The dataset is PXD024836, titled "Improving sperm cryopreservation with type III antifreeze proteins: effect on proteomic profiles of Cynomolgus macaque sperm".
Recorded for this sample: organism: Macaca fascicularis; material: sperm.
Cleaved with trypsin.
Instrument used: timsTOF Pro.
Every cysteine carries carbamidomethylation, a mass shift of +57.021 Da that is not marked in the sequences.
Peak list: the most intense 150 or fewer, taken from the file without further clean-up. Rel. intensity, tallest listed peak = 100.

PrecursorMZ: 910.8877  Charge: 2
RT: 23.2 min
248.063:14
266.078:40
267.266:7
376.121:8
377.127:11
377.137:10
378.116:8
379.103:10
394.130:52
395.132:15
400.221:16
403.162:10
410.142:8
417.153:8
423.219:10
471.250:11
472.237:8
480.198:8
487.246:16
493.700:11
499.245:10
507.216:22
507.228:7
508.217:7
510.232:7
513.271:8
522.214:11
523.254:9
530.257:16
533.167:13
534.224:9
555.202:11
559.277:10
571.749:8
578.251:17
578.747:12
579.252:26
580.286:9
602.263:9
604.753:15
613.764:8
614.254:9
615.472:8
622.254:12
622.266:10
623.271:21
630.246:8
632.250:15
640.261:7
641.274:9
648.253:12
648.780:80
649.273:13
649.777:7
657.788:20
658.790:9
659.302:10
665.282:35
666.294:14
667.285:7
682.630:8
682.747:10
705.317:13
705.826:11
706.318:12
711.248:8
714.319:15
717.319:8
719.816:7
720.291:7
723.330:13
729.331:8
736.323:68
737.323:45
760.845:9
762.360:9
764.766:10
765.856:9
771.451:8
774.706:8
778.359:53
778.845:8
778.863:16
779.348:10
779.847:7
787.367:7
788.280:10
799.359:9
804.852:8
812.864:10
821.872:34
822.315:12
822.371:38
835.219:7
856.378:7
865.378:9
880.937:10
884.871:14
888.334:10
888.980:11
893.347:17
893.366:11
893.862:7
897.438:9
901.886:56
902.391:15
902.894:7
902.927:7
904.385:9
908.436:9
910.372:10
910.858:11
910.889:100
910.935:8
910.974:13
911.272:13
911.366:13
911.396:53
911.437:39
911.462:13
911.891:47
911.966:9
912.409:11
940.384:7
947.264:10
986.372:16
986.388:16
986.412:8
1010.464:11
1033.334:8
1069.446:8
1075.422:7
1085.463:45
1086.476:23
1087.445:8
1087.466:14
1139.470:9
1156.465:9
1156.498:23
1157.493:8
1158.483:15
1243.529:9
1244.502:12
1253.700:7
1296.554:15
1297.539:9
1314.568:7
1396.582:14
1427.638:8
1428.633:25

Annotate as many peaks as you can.
266.078 -> y2; 394.130 -> y3; 507.216 -> y4; 578.251 -> y5; 665.282 -> y6; 736.323 -> y7; 986.388 -> b9; 493.700 -> b9 2+; 1085.463 -> b10; 1156.498 -> b11; 1243.529 -> b12; 622.266 -> b12 2+; 1314.568 -> b13; 657.788 -> b13 2+; 1427.638 -> b14; 714.319 -> b14 2+; 778.359 -> b15 2+; 821.872 -> b16 2+; 248.063 -> y2-H2O; 376.121 -> y3-H2O; 648.253 -> y6-NH3; 534.224 -> b10-H2O 2+; 1139.470 -> b11-NH3; 613.764 -> b12-NH3 2+; 1296.554 -> b13-H2O; 1297.539 -> b13-NH3; 648.780 -> b13-H2O 2+; 649.273 -> b13-NH3 2+; 705.317 -> b14-H2O 2+; 812.864 -> b16-H2O 2+; 901.886 -> prec-H2O 2+; 910.889 -> prec 2+; 395.132 -> y3 13C; 508.217 -> y4 13C; 649.777 -> b13-NH3 2+ 13C; 737.323 -> y7 13C; 778.863 -> b15 2+ 13C; 822.371 -> b16 2+ 13C; 902.391 -> prec-H2O 2+ 13C; 902.894 -> prec-H2O 2+ 13C2; 1157.493 -> b11 13C

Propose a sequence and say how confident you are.
1) QTMSHDSQAVASALQSC 99%

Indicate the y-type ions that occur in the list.
y2, y3, y4, y5, y6 and y7.

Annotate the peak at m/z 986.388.
m/z 986.388: b9, the first 9 residues (QTMSHDSQA), charge 1+.

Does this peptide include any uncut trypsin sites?
None present.